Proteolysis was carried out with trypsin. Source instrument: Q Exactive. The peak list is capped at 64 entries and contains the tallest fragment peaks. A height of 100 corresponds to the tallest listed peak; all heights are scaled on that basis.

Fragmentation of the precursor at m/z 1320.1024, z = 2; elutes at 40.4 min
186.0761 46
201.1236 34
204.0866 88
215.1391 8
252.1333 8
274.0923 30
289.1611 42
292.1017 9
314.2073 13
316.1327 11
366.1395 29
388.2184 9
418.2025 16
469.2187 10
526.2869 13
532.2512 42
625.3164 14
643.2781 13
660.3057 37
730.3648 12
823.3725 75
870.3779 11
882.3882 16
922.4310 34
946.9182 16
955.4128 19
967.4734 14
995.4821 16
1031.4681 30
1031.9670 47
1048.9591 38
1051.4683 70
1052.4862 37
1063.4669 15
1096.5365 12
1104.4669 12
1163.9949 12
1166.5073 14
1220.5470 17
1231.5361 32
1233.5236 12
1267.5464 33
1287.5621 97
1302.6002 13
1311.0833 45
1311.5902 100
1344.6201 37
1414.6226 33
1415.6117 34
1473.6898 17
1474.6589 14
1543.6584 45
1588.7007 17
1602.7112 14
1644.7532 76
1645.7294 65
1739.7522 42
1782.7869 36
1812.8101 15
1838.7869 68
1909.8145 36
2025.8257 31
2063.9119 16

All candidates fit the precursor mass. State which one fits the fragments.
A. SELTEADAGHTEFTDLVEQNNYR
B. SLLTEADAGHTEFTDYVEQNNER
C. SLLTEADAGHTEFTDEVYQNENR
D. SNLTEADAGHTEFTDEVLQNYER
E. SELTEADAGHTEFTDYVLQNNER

It's C: SLLTEADAGHTEFTDEVYQNENR. Number of matched b and y ions: 2 for A, 18 for B, 21 for C, 1 for D and 3 for E.

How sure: 99%
Explained peaks:
ion	m/z
y2 +NR	289.1611
y3 +E	418.2025
y4 +N	532.2512
y5 +Q	660.3057
y6 +Y	823.3725
y7 +V	922.4310
y8 +E	1051.4683
y9 +D	1166.5073
y10 +T	1267.5464
y11 +F	1414.6226
y12 +E	1543.6584
y15 +GHT	1838.7869
y16 +A	1909.8145
y16^2+	955.4128
b2 +SL	201.1236
b3 +L	314.2073
b7	730.3648
b10 +AGH	995.4821
b11 +T	1096.5365
b14 +EFT	1473.6898
b15 +D	1588.7007
y5-NH3	643.2781
y14-H2O^2+	882.3882
y16-NH3^2+	946.9182
y19-NH3^2+	1104.4669
b5-H2O	526.2869
prec-H2O^2+	1311.0833
prec-NH3^2+	1311.5902
int(LT)	215.1391